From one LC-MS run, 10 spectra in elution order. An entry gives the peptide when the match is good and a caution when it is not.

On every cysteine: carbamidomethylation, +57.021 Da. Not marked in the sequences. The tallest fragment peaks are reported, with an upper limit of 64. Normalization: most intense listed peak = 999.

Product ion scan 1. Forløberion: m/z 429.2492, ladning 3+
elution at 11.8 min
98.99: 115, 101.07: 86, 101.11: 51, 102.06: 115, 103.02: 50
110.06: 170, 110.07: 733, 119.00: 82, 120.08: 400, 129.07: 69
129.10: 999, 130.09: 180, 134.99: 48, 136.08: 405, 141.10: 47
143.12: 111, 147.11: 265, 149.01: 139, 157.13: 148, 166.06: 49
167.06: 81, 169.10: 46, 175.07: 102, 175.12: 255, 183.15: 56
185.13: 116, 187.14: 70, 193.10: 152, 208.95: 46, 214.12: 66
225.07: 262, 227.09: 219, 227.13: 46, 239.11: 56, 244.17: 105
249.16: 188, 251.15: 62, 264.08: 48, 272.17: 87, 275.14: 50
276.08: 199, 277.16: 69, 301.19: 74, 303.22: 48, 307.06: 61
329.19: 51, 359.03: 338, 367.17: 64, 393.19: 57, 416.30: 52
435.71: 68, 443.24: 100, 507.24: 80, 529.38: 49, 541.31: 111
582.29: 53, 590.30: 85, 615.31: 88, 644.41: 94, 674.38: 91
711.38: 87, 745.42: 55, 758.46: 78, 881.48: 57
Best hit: KYIAVTHQTPK - possible
Fragment assignments:
98.99: 115 (unknown), 101.07: 86 (imm. Q), 101.11: 51 (a1), 102.06: 115 (unknown), 103.02: 50 (unknown)
110.06: 170 (unknown), 110.07: 733 (imm. H), 119.00: 82 (unknown), 120.08: 400 (unknown), 129.07: 69 (unknown)
129.10: 999 (y1-H2O), 130.09: 180 (y1-NH3), 134.99: 48 (unknown), 136.08: 405 (imm. Y), 141.10: 47 (unknown)
143.12: 111 (unknown), 147.11: 265 (y1), 149.01: 139 (unknown), 157.13: 148 (unknown), 166.06: 49 (unknown)
167.06: 81 (unknown), 169.10: 46 (unknown), 175.07: 102 (unknown), 175.12: 255 (unknown), 183.15: 56 (unknown)
185.13: 116 (unknown), 187.14: 70 (unknown), 193.10: 152 (unknown), 208.95: 46 (unknown), 214.12: 66 (unknown)
225.07: 262 (unknown), 227.09: 219 (unknown), 227.13: 46 (unknown), 239.11: 56 (unknown), 244.17: 105 (y2)
249.16: 188 (unknown), 251.15: 62 (unknown), 264.08: 48 (unknown), 272.17: 87 (unknown), 275.14: 50 (b2-NH3)
276.08: 199 (unknown), 277.16: 69 (unknown), 301.19: 74 (unknown), 303.22: 48 (unknown), 307.06: 61 (unknown)
329.19: 51 (unknown), 359.03: 338 (unknown), 367.17: 64 (int THQ), 393.19: 57 (unknown), 416.30: 52 (unknown)
435.71: 68 (unknown), 443.24: 100 (unknown), 507.24: 80 (unknown), 529.38: 49 (unknown), 541.31: 111 (unknown)
582.29: 53 (unknown), 590.30: 85 (unknown), 615.31: 88 (unknown), 644.41: 94 (unknown), 674.38: 91 (unknown)
711.38: 87 (y6), 745.42: 55 (unknown), 758.46: 78 (unknown), 881.48: 57 (y8)

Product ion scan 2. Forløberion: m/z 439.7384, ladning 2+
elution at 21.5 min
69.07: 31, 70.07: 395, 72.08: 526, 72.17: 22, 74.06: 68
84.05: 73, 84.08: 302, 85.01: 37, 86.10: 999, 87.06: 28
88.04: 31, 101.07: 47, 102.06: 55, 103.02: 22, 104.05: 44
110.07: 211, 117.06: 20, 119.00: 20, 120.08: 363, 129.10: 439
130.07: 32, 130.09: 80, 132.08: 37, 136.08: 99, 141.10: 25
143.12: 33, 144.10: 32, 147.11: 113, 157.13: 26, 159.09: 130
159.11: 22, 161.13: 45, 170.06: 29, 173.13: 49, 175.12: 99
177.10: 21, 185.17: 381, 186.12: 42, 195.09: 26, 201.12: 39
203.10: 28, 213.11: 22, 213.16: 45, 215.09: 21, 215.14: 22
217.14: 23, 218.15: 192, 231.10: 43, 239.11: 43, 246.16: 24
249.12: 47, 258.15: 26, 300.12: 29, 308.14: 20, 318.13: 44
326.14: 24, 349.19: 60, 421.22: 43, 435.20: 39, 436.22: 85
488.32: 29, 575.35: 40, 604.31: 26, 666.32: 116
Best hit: unknown

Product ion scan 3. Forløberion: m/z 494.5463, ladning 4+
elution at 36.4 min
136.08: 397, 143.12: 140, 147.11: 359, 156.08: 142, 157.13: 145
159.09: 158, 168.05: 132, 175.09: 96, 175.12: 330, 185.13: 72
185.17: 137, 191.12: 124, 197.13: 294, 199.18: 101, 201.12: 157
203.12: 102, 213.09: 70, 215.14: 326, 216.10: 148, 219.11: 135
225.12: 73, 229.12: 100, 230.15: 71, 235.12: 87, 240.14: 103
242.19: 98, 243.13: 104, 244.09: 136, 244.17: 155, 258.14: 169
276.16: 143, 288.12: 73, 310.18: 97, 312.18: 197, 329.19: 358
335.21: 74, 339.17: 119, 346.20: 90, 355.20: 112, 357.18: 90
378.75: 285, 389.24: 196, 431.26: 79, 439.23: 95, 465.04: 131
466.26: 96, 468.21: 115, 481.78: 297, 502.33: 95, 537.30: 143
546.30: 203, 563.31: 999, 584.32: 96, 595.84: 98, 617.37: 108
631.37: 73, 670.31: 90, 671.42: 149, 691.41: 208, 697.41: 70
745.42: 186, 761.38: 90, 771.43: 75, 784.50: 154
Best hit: TKKLEAIVETGIKPHPGR as its M+1 isotope - confident
Calculated mass: 1973.1422 Da
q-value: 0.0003
From protein: Strongly similar to cd1 nitrite reductase NirS (nirS, Q1Q4F5)
Fragment assignments:
136.08: 397 (unknown), 143.12: 140 (unknown), 147.11: 359 (unknown), 156.08: 142 (unknown), 157.13: 145 (unknown)
159.09: 158 (unknown), 168.05: 132 (unknown), 175.09: 96 (unknown), 175.12: 330 (y1), 185.13: 72 (unknown)
185.17: 137 (unknown), 191.12: 124 (unknown), 197.13: 294 (unknown), 199.18: 101 (unknown), 201.12: 157 (unknown)
203.12: 102 (unknown), 213.09: 70 (unknown), 215.14: 326 (unknown), 216.10: 148 (unknown), 219.11: 135 (unknown)
225.12: 73 (unknown), 229.12: 100 (unknown), 230.15: 71 (b2), 235.12: 87 (unknown), 240.14: 103 (unknown)
242.19: 98 (unknown), 243.13: 104 (unknown), 244.09: 136 (unknown), 244.17: 155 (unknown), 258.14: 169 (unknown)
276.16: 143 (unknown), 288.12: 73 (int ETG), 310.18: 97 (unknown), 312.18: 197 (unknown), 329.19: 358 (y3)
335.21: 74 (unknown), 339.17: 119 (unknown), 346.20: 90 (y6²⁺), 355.20: 112 (unknown), 357.18: 90 (unknown)
378.75: 285 (unknown), 389.24: 196 (unknown), 431.26: 79 (y8²⁺), 439.23: 95 (unknown), 465.04: 131 (unknown)
466.26: 96 (y4), 468.21: 115 (unknown), 481.78: 297 (y9²⁺), 502.33: 95 (unknown), 537.30: 143 (y10-H2O²⁺)
546.30: 203 (y10²⁺), 563.31: 999 (y5), 584.32: 96 (unknown), 595.84: 98 (y11²⁺), 617.37: 108 (unknown)
631.37: 73 (unknown), 670.31: 90 (unknown), 671.42: 149 (b6), 691.41: 208 (y6), 697.41: 70 (unknown)
745.42: 186 (unknown), 761.38: 90 (unknown), 771.43: 75 (unknown), 784.50: 154 (b7)

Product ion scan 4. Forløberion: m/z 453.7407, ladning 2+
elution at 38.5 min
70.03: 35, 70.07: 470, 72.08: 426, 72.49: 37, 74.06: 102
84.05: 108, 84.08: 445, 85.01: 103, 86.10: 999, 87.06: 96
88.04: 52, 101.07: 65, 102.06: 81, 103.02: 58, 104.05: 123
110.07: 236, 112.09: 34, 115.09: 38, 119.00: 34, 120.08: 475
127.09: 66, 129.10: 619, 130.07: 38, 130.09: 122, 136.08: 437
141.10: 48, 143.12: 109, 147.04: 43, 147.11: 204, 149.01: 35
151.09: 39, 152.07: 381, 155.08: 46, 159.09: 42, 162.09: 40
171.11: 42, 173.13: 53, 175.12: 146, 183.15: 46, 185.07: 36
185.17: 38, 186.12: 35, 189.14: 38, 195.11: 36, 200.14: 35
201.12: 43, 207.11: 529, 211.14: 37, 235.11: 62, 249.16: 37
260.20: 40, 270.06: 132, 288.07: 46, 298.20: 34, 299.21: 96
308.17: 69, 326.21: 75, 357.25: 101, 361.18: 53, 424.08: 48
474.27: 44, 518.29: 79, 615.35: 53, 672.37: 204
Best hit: SFGPSIE[Methyl]R - unlikely
Fragment assignments:
70.03: 35 (unknown), 70.07: 470 (imm. P), 72.08: 426 (unknown), 72.49: 37 (unknown), 74.06: 102 (unknown)
84.05: 108 (unknown), 84.08: 445 (unknown), 85.01: 103 (unknown), 86.10: 999 (imm. L/I), 87.06: 96 (unknown)
88.04: 52 (unknown), 101.07: 65 (unknown), 102.06: 81 (unknown), 103.02: 58 (unknown), 104.05: 123 (unknown)
110.07: 236 (unknown), 112.09: 34 (imm. R-NH3), 115.09: 38 (unknown), 119.00: 34 (unknown), 120.08: 475 (imm. F)
127.09: 66 (unknown), 129.10: 619 (unknown), 130.07: 38 (unknown), 130.09: 122 (unknown), 136.08: 437 (unknown)
141.10: 48 (unknown), 143.12: 109 (unknown), 147.04: 43 (unknown), 147.11: 204 (unknown), 149.01: 35 (unknown)
151.09: 39 (unknown), 152.07: 381 (unknown), 155.08: 46 (unknown), 159.09: 42 (unknown), 162.09: 40 (unknown)
171.11: 42 (unknown), 173.13: 53 (unknown), 175.12: 146 (y1), 183.15: 46 (unknown), 185.07: 36 (unknown)
185.17: 38 (unknown), 186.12: 35 (unknown), 189.14: 38 (unknown), 195.11: 36 (unknown), 200.14: 35 (unknown)
201.12: 43 (unknown), 207.11: 529 (a2), 211.14: 37 (unknown), 235.11: 62 (b2), 249.16: 37 (unknown)
260.20: 40 (unknown), 270.06: 132 (unknown), 288.07: 46 (unknown), 298.20: 34 (unknown), 299.21: 96 (unknown)
308.17: 69 (y5²⁺), 326.21: 75 (unknown), 357.25: 101 (unknown), 361.18: 53 (unknown), 424.08: 48 (unknown)
474.27: 44 (unknown), 518.29: 79 (y4), 615.35: 53 (y5), 672.37: 204 (y6)

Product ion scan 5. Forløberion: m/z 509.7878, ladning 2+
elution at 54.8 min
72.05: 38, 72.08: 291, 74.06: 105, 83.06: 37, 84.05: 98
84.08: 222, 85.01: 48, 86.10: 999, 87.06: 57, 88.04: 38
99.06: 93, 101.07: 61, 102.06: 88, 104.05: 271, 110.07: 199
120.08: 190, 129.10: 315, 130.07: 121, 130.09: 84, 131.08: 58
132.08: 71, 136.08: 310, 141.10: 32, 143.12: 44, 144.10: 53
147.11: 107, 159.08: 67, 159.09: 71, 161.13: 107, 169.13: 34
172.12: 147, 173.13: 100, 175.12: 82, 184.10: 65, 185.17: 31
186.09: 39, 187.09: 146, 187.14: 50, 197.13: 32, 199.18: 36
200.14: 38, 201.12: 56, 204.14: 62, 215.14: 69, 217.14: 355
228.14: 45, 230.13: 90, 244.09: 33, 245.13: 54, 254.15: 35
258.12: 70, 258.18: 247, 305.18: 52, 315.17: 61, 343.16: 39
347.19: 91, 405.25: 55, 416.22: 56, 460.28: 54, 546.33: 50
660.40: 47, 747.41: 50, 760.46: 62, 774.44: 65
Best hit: MLNSLLGE[Methyl]K - possible
Fragment assignments:
72.05: 38 (unknown), 72.08: 291 (unknown), 74.06: 105 (unknown), 83.06: 37 (unknown), 84.05: 98 (unknown)
84.08: 222 (imm. K-NH3), 85.01: 48 (unknown), 86.10: 999 (imm. L/I), 87.06: 57 (imm. N), 88.04: 38 (unknown)
99.06: 93 (unknown), 101.07: 61 (unknown), 102.06: 88 (unknown), 104.05: 271 (imm. M), 110.07: 199 (unknown)
120.08: 190 (unknown), 129.10: 315 (y1-H2O), 130.07: 121 (unknown), 130.09: 84 (y1-NH3), 131.08: 58 (unknown)
132.08: 71 (unknown), 136.08: 310 (unknown), 141.10: 32 (unknown), 143.12: 44 (unknown), 144.10: 53 (unknown)
147.11: 107 (y1), 159.08: 67 (unknown), 159.09: 71 (unknown), 161.13: 107 (unknown), 169.13: 34 (unknown)
172.12: 147 (unknown), 173.13: 100 (unknown), 175.12: 82 (unknown), 184.10: 65 (unknown), 185.17: 31 (unknown)
186.09: 39 (unknown), 187.09: 146 (unknown), 187.14: 50 (unknown), 197.13: 32 (unknown), 199.18: 36 (unknown)
200.14: 38 (unknown), 201.12: 56 (unknown), 204.14: 62 (unknown), 215.14: 69 (unknown), 217.14: 355 (a2)
228.14: 45 (unknown), 230.13: 90 (unknown), 244.09: 33 (unknown), 245.13: 54 (b2), 254.15: 35 (unknown)
258.12: 70 (unknown), 258.18: 247 (unknown), 305.18: 52 (unknown), 315.17: 61 (int LNS), 343.16: 39 (unknown)
347.19: 91 (y3), 405.25: 55 (unknown), 416.22: 56 (unknown), 460.28: 54 (y4), 546.33: 50 (unknown)
660.40: 47 (y6), 747.41: 50 (unknown), 760.46: 62 (unknown), 774.44: 65 (y7)

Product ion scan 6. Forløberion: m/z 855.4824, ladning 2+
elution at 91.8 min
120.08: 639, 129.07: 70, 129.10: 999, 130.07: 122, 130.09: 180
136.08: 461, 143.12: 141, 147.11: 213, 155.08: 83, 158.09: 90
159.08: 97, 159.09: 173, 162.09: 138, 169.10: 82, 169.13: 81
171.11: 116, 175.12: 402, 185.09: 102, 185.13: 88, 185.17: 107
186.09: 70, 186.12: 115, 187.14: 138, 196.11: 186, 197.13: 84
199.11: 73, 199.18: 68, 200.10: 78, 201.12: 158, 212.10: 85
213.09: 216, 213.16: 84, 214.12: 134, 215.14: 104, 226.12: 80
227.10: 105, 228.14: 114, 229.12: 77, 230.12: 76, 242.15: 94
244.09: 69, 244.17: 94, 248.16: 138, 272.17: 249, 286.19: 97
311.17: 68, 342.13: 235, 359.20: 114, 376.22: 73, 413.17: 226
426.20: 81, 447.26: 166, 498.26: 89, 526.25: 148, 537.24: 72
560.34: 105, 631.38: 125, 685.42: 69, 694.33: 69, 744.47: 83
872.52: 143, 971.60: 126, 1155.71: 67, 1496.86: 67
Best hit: [Formyl]-GKPDEALVQLALAQTK - likely or GK[Formyl]PDEALVQLALAQTK - unlikely
Fragment assignments for the first candidate:
120.08: 639 (unknown), 129.07: 70 (unknown), 129.10: 999 (y1-H2O), 130.07: 122 (unknown), 130.09: 180 (y1-NH3)
136.08: 461 (unknown), 143.12: 141 (unknown), 147.11: 213 (y1), 155.08: 83 (unknown), 158.09: 90 (unknown)
159.08: 97 (unknown), 159.09: 173 (unknown), 162.09: 138 (unknown), 169.10: 82 (unknown), 169.13: 81 (unknown)
171.11: 116 (unknown), 175.12: 402 (unknown), 185.09: 102 (unknown), 185.13: 88 (unknown), 185.17: 107 (unknown)
186.09: 70 (unknown), 186.12: 115 (a2), 187.14: 138 (unknown), 196.11: 186 (b2-H2O), 197.13: 84 (unknown)
199.11: 73 (unknown), 199.18: 68 (unknown), 200.10: 78 (unknown), 201.12: 158 (unknown), 212.10: 85 (unknown)
213.09: 216 (unknown), 213.16: 84 (unknown), 214.12: 134 (b2), 215.14: 104 (unknown), 226.12: 80 (unknown)
227.10: 105 (unknown), 228.14: 114 (unknown), 229.12: 77 (unknown), 230.12: 76 (unknown), 242.15: 94 (unknown)
244.09: 69 (unknown), 244.17: 94 (unknown), 248.16: 138 (y2), 272.17: 249 (unknown), 286.19: 97 (unknown)
311.17: 68 (b3), 342.13: 235 (int PDE), 359.20: 114 (y3-NH3), 376.22: 73 (y3), 413.17: 226 (int PDEA)
426.20: 81 (b4), 447.26: 166 (y4), 498.26: 89 (unknown), 526.25: 148 (int PDEAL), 537.24: 72 (b5-H2O)
560.34: 105 (y5), 631.38: 125 (y6), 685.42: 69 (unknown), 694.33: 69 (unknown), 744.47: 83 (y7)
872.52: 143 (y8), 971.60: 126 (y9), 1155.71: 67 (y11), 1496.86: 67 (y14)

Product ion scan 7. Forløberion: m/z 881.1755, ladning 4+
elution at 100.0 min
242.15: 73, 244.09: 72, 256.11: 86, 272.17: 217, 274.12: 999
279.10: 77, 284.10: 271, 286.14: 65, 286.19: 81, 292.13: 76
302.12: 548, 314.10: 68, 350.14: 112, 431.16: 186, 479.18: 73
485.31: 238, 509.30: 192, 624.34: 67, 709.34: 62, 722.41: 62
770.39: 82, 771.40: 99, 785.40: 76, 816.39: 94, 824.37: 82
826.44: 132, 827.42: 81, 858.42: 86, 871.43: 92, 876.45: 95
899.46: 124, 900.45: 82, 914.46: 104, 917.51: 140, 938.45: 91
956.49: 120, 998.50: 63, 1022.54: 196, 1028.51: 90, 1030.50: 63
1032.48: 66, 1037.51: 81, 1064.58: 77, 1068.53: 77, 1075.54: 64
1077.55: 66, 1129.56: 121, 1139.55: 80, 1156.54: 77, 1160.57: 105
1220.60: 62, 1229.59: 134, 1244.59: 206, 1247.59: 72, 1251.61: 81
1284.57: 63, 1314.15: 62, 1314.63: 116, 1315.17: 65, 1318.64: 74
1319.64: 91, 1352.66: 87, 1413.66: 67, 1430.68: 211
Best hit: DWEAYDIGLHGTVYQVNKWDTEQFDFSKK as its M+2 isotope - likely or DWEAYDIGLHGTVYQVN[Deamidated]KWDTEQFDFSKK as its M+1 isotope - unlikely
Fragment assignments for the first candidate:
242.15: 73 (unknown), 244.09: 72 (unknown), 256.11: 86 (unknown), 272.17: 217 (unknown), 274.12: 999 (a2)
279.10: 77 (int YD), 284.10: 271 (b2-H2O), 286.14: 65 (int DIG), 286.19: 81 (unknown), 292.13: 76 (int YQ)
302.12: 548 (b2), 314.10: 68 (unknown), 350.14: 112 (int AYD), 431.16: 186 (b3), 479.18: 73 (unknown)
485.31: 238 (unknown), 509.30: 192 (y4), 624.34: 67 (y5), 709.34: 62 (unknown), 722.41: 62 (unknown)
770.39: 82 (unknown), 771.40: 99 (y6), 785.40: 76 (unknown), 816.39: 94 (unknown), 824.37: 82 (unknown)
826.44: 132 (unknown), 827.42: 81 (unknown), 858.42: 86 (unknown), 871.43: 92 (unknown), 876.45: 95 (y22³⁺)
899.46: 124 (y7), 900.45: 82 (unknown), 914.46: 104 (unknown), 917.51: 140 (unknown), 938.45: 91 (unknown)
956.49: 120 (unknown), 998.50: 63 (unknown), 1022.54: 196 (unknown), 1028.51: 90 (y8), 1030.50: 63 (y26³⁺)
1032.48: 66 (unknown), 1037.51: 81 (unknown), 1064.58: 77 (unknown), 1068.53: 77 (unknown), 1075.54: 64 (unknown)
1077.55: 66 (unknown), 1129.56: 121 (y9), 1139.55: 80 (unknown), 1156.54: 77 (unknown), 1160.57: 105 (y19²⁺)
1220.60: 62 (y20-NH3²⁺), 1229.59: 134 (unknown), 1244.59: 206 (y10), 1247.59: 72 (unknown), 1251.61: 81 (unknown)
1284.57: 63 (unknown), 1314.15: 62 (y22²⁺), 1314.63: 116 (unknown), 1315.17: 65 (unknown), 1318.64: 74 (unknown)
1319.64: 91 (unknown), 1352.66: 87 (unknown), 1413.66: 67 (unknown), 1430.68: 211 (y11)

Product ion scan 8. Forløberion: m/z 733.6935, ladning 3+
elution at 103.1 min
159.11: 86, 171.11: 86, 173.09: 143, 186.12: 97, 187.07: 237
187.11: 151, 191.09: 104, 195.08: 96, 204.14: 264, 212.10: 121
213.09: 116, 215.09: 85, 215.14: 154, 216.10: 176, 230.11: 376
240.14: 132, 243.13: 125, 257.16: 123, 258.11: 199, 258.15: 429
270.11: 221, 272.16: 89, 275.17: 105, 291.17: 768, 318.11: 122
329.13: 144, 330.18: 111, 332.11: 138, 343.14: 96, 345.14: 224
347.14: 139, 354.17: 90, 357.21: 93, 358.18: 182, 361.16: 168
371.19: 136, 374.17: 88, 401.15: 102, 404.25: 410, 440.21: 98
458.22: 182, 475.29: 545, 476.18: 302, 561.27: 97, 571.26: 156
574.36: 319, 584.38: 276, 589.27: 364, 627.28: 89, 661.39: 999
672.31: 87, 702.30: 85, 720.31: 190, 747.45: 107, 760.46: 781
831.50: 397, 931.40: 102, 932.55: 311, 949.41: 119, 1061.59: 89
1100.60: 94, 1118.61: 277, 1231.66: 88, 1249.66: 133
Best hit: MSQELMTQMGETAVSVALSGK as its M+1 isotope - confident
Calculated mass: 2197.0429 Da
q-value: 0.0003
Fragment assignments:
159.11: 86 (unknown), 171.11: 86 (int AV), 173.09: 143 (int TA), 186.12: 97 (y2-H2O), 187.07: 237 (int GE)
187.11: 151 (y2-NH3), 191.09: 104 (a2), 195.08: 96 (unknown), 204.14: 264 (y2), 212.10: 121 (int TQ-H2O)
213.09: 116 (unknown), 215.09: 85 (unknown), 215.14: 154 (int EL-CO), 216.10: 176 (int SQ), 230.11: 376 (int TQ)
240.14: 132 (int AVS-H2O), 243.13: 125 (int EL), 257.16: 123 (unknown), 258.11: 199 (int QE), 258.15: 429 (int AVS)
270.11: 221 (unknown), 272.16: 89 (int TAV), 275.17: 105 (unknown), 291.17: 768 (y3), 318.11: 122 (int MGE)
329.13: 144 (b3-H2O), 330.18: 111 (unknown), 332.11: 138 (unknown), 343.14: 96 (int MTQ-H2O), 345.14: 224 (int SQE)
347.14: 139 (b3), 354.17: 90 (unknown), 357.21: 93 (int AVSV), 358.18: 182 (unknown), 361.16: 168 (int MTQ)
371.19: 136 (int QEL), 374.17: 88 (unknown), 401.15: 102 (unknown), 404.25: 410 (y4), 440.21: 98 (unknown)
458.22: 182 (int SQEL), 475.29: 545 (y5), 476.18: 302 (b4), 561.27: 97 (a5), 571.26: 156 (b5-H2O)
574.36: 319 (y6), 584.38: 276 (unknown), 589.27: 364 (b5), 627.28: 89 (unknown), 661.39: 999 (y7)
672.31: 87 (unknown), 702.30: 85 (b6-H2O), 720.31: 190 (b6), 747.45: 107 (unknown), 760.46: 781 (y8)
831.50: 397 (y9), 931.40: 102 (b8-H2O), 932.55: 311 (y10), 949.41: 119 (b8), 1061.59: 89 (y11)
1100.60: 94 (y12-H2O), 1118.61: 277 (y12), 1231.66: 88 (unknown), 1249.66: 133 (y13)

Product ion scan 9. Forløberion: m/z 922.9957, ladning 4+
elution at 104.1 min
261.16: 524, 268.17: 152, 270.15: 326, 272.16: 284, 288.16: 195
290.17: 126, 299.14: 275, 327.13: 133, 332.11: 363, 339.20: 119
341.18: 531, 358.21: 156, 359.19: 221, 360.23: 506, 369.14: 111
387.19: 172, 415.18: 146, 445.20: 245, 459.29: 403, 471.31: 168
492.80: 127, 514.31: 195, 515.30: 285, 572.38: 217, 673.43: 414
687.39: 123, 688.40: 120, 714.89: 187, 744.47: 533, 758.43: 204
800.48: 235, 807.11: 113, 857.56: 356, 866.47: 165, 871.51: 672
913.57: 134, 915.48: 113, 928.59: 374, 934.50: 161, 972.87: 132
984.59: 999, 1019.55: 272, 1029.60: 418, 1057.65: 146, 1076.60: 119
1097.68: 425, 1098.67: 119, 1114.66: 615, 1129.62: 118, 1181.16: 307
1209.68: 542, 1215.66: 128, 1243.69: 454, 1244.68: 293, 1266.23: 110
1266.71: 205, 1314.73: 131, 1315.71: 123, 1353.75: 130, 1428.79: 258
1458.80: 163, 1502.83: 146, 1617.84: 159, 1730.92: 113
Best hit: TVSAIDADPNSSLGPLLGLHIDSTVADIREDIIE[Methyl]K - unlikely
Fragment assignments:
261.16: 524 (unknown), 268.17: 152 (int LGP), 270.15: 326 (b3-H2O), 272.16: 284 (y2-H2O), 288.16: 195 (b3)
290.17: 126 (y2), 299.14: 275 (int PNS), 327.13: 133 (int DPN), 332.11: 363 (unknown), 339.20: 119 (unknown)
341.18: 531 (b4-H2O), 358.21: 156 (unknown), 359.19: 221 (b4), 360.23: 506 (unknown), 369.14: 111 (unknown)
387.19: 172 (int SAID), 415.18: 146 (int IDAD), 445.20: 245 (unknown), 459.29: 403 (unknown), 471.31: 168 (unknown)
492.80: 127 (unknown), 514.31: 195 (unknown), 515.30: 285 (y8²⁺), 572.38: 217 (unknown), 673.43: 414 (unknown)
687.39: 123 (unknown), 688.40: 120 (unknown), 714.89: 187 (unknown), 744.47: 533 (unknown), 758.43: 204 (unknown)
800.48: 235 (unknown), 807.11: 113 (unknown), 857.56: 356 (unknown), 866.47: 165 (unknown), 871.51: 672 (unknown)
913.57: 134 (unknown), 915.48: 113 (unknown), 928.59: 374 (unknown), 934.50: 161 (y16²⁺), 972.87: 132 (y27³⁺)
984.59: 999 (unknown), 1019.55: 272 (y18²⁺), 1029.60: 418 (y8), 1057.65: 146 (unknown), 1076.60: 119 (unknown)
1097.68: 425 (unknown), 1098.67: 119 (unknown), 1114.66: 615 (unknown), 1129.62: 118 (unknown), 1181.16: 307 (y21²⁺)
1209.68: 542 (y22²⁺), 1215.66: 128 (y10), 1243.69: 454 (unknown), 1244.68: 293 (unknown), 1266.23: 110 (y23²⁺)
1266.71: 205 (unknown), 1314.73: 131 (y11), 1315.71: 123 (unknown), 1353.75: 130 (unknown), 1428.79: 258 (unknown)
1458.80: 163 (y27²⁺), 1502.83: 146 (y13), 1617.84: 159 (y14), 1730.92: 113 (y15)

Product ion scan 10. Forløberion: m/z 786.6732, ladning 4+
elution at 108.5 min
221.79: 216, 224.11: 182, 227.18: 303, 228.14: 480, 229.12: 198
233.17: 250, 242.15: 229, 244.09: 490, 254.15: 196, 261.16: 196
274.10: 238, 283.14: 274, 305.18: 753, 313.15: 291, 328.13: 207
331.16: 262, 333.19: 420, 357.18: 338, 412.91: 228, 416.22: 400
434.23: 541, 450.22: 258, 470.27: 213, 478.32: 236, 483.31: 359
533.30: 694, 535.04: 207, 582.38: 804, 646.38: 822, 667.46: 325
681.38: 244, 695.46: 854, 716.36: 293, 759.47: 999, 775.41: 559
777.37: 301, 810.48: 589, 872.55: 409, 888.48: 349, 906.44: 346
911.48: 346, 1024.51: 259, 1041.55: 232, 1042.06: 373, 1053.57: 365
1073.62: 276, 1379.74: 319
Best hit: VRVQVIDQDSATGDALTGATASNIILVETGK as its M+1 isotope - probable
Calculated mass: 3141.6517 Da
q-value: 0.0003
From protein: S-layer protein (KsCSTR_09970, A0A6G7GLF5)
Fragment assignments:
221.79: 216 (unknown), 224.11: 182 (unknown), 227.18: 303 (int II), 228.14: 480 (int VQ), 229.12: 198 (int ID)
233.17: 250 (unknown), 242.15: 229 (b4²⁺), 244.09: 490 (int DQ), 254.15: 196 (unknown), 261.16: 196 (unknown)
274.10: 238 (int DSA), 283.14: 274 (unknown), 305.18: 753 (y3), 313.15: 291 (unknown), 328.13: 207 (unknown)
331.16: 262 (int TGAT), 333.19: 420 (unknown), 357.18: 338 (int IDQ), 412.91: 228 (unknown), 416.22: 400 (y4-H2O)
434.23: 541 (y4), 450.22: 258 (unknown), 470.27: 213 (unknown), 478.32: 236 (unknown), 483.31: 359 (b4)
533.30: 694 (y5), 535.04: 207 (unknown), 582.38: 804 (b5), 646.38: 822 (y6), 667.46: 325 (a6)
681.38: 244 (unknown), 695.46: 854 (b6), 716.36: 293 (unknown), 759.47: 999 (y7), 775.41: 559 (unknown)
777.37: 301 (unknown), 810.48: 589 (b7), 872.55: 409 (y8), 888.48: 349 (unknown), 906.44: 346 (unknown)
911.48: 346 (unknown), 1024.51: 259 (unknown), 1041.55: 232 (unknown), 1042.06: 373 (unknown), 1053.57: 365 (b9)
1073.62: 276 (y10), 1379.74: 319 (unknown)

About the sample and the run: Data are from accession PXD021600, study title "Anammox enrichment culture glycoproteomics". The study's record names Candidatus Kuenenia stuttgartensis and Candidatus Brocadia sapporoensis. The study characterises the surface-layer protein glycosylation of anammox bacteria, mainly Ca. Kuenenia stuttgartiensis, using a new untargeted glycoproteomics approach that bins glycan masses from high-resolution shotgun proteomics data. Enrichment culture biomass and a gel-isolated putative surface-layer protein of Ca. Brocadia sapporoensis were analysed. Conditions of this sample: material: enrichment culture biomass. Enzyme used for proteolysis: trypsin. Which instrument and fragmentation? Q Exactive and HCD.